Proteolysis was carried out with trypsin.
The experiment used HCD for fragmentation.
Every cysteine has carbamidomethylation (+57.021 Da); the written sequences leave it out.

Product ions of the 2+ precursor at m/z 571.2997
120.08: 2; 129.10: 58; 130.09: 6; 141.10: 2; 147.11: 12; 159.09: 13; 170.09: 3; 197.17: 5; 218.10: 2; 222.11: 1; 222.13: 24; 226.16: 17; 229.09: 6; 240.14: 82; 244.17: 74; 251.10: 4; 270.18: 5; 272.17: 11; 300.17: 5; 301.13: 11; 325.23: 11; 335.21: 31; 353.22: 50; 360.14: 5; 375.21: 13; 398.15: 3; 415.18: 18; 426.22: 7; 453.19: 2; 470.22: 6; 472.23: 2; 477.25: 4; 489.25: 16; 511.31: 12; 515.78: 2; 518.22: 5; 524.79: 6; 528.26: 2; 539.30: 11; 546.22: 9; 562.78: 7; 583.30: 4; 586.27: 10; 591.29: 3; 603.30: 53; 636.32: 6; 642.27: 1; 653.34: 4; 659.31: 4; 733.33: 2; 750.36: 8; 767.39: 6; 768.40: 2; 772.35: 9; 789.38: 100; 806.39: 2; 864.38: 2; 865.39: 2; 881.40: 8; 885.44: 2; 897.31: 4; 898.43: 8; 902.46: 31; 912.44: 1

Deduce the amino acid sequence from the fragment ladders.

The 2+ precursor at m/z 571.2997 corresponds to a neutral mass of 1140.585 Da.

y series, C-terminal end first, starting from the mass of water plus a proton (19.018):
y1 147.11: +128.09 = K
y2 244.17: +97.06 = P
y3 375.21: +131.04 = M
y4 489.25: +114.04 = N
y5 603.30: +114.05 = N
y6 789.38: +186.08 = W
y7 902.46: +113.08 = L/I
Gap between the last y ion and the whole peptide (MH+): 239.13 = a gap that this step does not resolve

Stepping through the b ions from the N-terminus, beginning from a proton (1.007):
b ion 240.14: +239.13 = a gap that this step does not resolve
b ion 353.22: +113.08 = L/I
b ion 539.30: +186.08 = W
b ion 653.34: +114.04 = N
b ion 767.39: +114.05 = N
b ion 898.43: +131.04 = M
Interval from the last b ion to the full peptide (MH+ less H2O): 225.15 = possibly K + P (order not shown)

What the steps support is {239.13}LWNNMPK; they leave the rest open. Each L may be isoleucine.

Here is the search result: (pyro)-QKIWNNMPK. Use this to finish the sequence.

Gap 239.13 -> (pyro)-QK (239.127)
Calculated mass 1140.575 Da; observed 1140.585 Da.

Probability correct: 99%
Peak identities: y1-H2O (129.10), y1-NH3 (130.09), y1 (147.11), immonium W (159.09), b2-H2O (222.13), y2-H2O (226.16), NN internal (229.09), b2 (240.14), y2 (244.17), IW internal (300.17), WN internal (301.13), a3 (325.23), b3-H2O (335.21), b3 (353.22), NNM internal (360.14), y3 (375.21), WNN internal (415.18), y4-NH3 (472.23), y4 (489.25), a4 (511.31), y8²⁺ (515.78), IWNN internal (528.26), b4 (539.30), WNNM internal (546.22), parent-NH3²⁺ (562.78), y5-NH3 (586.27), y5 (603.30), b5-NH3 (636.32), b5 (653.34), b6-NH3 (750.36), b6 (767.39), y6-NH3 (772.35), y6 (789.38), b7-NH3 (881.40), y7-NH3 (885.44), b7 (898.43), y7 (902.46)